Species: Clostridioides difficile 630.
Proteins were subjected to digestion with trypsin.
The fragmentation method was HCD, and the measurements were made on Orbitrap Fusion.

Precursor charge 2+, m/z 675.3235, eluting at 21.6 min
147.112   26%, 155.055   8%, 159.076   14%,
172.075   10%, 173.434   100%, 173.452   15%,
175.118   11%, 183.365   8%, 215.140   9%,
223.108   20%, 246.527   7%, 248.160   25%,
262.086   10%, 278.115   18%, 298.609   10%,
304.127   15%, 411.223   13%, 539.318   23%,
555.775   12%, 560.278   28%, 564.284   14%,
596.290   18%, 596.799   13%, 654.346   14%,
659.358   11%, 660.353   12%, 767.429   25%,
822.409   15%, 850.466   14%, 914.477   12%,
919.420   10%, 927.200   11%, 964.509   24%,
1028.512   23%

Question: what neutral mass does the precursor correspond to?
1348.632 Da, obtained as 2 × (m/z − 1.00728).

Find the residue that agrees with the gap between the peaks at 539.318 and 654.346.
The observed gap, 115.028, agrees with the residue mass of aspartate (D), 115.027.

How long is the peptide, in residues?
11 amino acid residues.

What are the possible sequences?
ASYNM(+15.99)LDKYTK
How sure: very strong, 99%

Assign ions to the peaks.
147.112 y1, 248.160 y2, 767.429 y6, 964.509 y8-CH4SO, 539.318 y4, 1028.512 y8, 596.290 y9(2+), 304.127 b3-H2O, 850.466 y7-CH4SO, 654.346 y5, 159.076 b2, 411.223 y3

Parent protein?
ATP-dependent DNA helicase PcrA (pcrA, Q18D66), residues 667 to 677.

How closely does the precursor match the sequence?
The computed m/z is 675.3239; the error is therefore -0.6 ppm.

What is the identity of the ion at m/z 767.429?
m/z 767.429 is identified as y6, representing the last 6 residues (LDKYTK), charge 1+.